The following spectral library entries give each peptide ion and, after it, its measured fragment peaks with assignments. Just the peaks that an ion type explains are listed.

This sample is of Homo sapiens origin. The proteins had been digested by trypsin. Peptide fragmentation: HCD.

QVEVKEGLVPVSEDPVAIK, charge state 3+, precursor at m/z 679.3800
> 102.055 0.12 [immonium E]
> 129.102 0.36 [y1-H2O]
> 130.087 0.09 [y1-NH3]
> 147.113 0.19 [y1]
> 200.139 0.25 [a2]
> 228.134 0.15 [b2]
> 316.151 0.21 [VSE internal]
> 331.234 0.08 [y3]
> 428.251 0.25 [KEGL internal]
> 438.236 0.09 [b4-H2O]
> 482.776 0.09 [b9-H2O^2]
> 527.356 0.44 [y5]
> 527.793 1.00 [y10^2]
> 528.232 0.17 [PVSED internal]
> 642.382 0.07 [y6]
> 673.712 0.11 [prec-NH3^3]
> 771.425 0.09 [y7]
> 858.458 0.68 [y8]
> 866.461 0.08 [b8-NH3]
> 883.490 0.12 [b8]
> 957.526 0.19 [y9]
> 964.549 0.15 [b9-H2O]
> 965.537 0.13 [b9-NH3]
> 982.557 0.14 [b9]
> 1054.579 0.83 [y10]
Estimated probability: 0.99